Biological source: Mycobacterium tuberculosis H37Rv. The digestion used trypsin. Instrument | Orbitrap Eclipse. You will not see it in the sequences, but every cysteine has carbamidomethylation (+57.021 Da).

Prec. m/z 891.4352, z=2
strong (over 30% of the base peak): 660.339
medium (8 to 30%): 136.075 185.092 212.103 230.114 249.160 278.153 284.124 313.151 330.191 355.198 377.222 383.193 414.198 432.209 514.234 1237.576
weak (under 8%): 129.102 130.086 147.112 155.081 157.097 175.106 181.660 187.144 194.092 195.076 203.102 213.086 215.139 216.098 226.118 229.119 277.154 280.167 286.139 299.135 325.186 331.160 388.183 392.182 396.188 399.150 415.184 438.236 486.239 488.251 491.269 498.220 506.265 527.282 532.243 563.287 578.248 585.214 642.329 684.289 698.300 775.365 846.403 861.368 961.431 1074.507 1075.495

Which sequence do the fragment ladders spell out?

Neutral mass 1780.856 Da (precursor m/z 891.4352, 2+).

Reading the y ions from the C-terminus, with water plus a proton (19.018) as the start:
y1 147.112: +128.094 = K
y2 278.153: +131.041 = M
y3 377.222: +99.069 = V
y4 506.265: +129.043 = E
y5 563.287: +57.022 = G
y6 660.339: +97.052 = P
y7 775.365: +115.026 = D
y8 846.403: +71.038 = A
y9 961.431: +115.028 = D
y10 1074.507: +113.076 = L/I
y11 1237.576: +163.069 = Y
Gap between the last y ion and the whole peptide (MH+): 544.29 = a stretch of undetermined residues

Series: b; read from: N-terminus; start: a proton (1.007):
b2 203.102: +202.095 = possibly A + M, or T + T
b3 331.160: +128.058 = Q
b4 432.209: +101.049 = T

Between the cleavages of b 432.209 and y 1237.576, by the precursor mass: 113.09 = L/I

From these steps alone: [gap 202.095]QTLYLDADPGEVMK. Mass does not tell L from I, so L stands for either.

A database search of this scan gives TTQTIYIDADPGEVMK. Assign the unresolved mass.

- TT: calculated 202.095, observed 202.095
Peptide mass: 1780.855 Da (calculated).

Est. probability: 0.99
Ions assigned:
129.102: y1-H2O
130.086: y1-NH3
136.075: imm Y
147.112: y1
155.081: PG internal
175.106: a2
185.092: b2-H2O
187.144: TI-CO internal
203.102: b2
212.103: TQ-H2O internal
213.086: DP internal
215.139: TI internal
229.119: ID internal
230.114: TQ internal
249.160: IY-CO internal
277.154: IY internal
278.153: y2
284.124: ADP internal
286.139: GEV internal
313.151: b3-H2O
331.160: b3
377.222: y3
383.193: PGEV internal
392.182: YID internal
399.150: DADP internal
414.198: b4-H2O
415.184: b4-NH3
432.209: b4
488.251: y4-H2O
506.265: y4
514.234: PGEVM internal
527.282: b5-H2O
563.287: y5
642.329: y6-H2O
660.339: y6
775.365: y7
846.403: y8
961.431: y9
1074.507: y10
1237.576: y11